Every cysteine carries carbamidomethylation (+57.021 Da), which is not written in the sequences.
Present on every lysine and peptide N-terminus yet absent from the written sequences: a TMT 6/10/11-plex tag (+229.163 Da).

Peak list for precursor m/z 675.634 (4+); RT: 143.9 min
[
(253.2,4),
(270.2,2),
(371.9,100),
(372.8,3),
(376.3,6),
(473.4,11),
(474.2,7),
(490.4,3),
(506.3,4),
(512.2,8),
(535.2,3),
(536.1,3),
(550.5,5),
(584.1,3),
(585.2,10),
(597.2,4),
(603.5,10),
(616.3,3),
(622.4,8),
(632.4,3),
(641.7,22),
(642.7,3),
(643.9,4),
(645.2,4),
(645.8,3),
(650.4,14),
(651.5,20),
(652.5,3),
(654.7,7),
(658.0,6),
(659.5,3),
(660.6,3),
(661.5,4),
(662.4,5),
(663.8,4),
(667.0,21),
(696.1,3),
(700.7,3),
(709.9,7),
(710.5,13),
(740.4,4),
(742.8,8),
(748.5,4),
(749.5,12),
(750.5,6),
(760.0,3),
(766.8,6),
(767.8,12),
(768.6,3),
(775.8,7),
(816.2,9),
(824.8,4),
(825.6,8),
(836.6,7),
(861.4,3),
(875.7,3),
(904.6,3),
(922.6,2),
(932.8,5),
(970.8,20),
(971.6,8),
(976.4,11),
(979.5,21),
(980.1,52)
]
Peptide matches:
1) GYSLVSGGTDN[+0.9840]HLVLVDLRPK (likely)
Neutral mass: 2698.507 Da
Matched peaks: 371.9 is y(4)++, 641.7 is y(9)++ or b(11)++, 979.5 is b(17)++, 651.5 is y(16)+++, 970.8 is b(17)-H2O++, 650.4 is b(4), 767.8 is y(11)++, 749.5 is b(5), 473.4 is y(2), 976.4 is y(16)++, 585.2 is y(8)++, 816.2 is b(14)++ or y(12)-H2O++, 622.4 is y(15)+++ or a(4), 836.6 is b(6), 376.3 is y(1), 750.5 is b(5) 13C

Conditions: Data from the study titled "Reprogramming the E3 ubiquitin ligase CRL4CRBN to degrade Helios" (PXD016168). Taxonomy: Homo sapiens. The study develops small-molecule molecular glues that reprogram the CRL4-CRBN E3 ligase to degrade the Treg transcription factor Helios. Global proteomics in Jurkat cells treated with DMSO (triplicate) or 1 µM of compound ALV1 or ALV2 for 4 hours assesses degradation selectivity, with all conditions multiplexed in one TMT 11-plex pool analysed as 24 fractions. Protein cleavage by trypsin. The fragmentation method was CID, and the measurements were made on Orbitrap Fusion Lumos. MS2 resolution: low (0.5 m/z tolerance).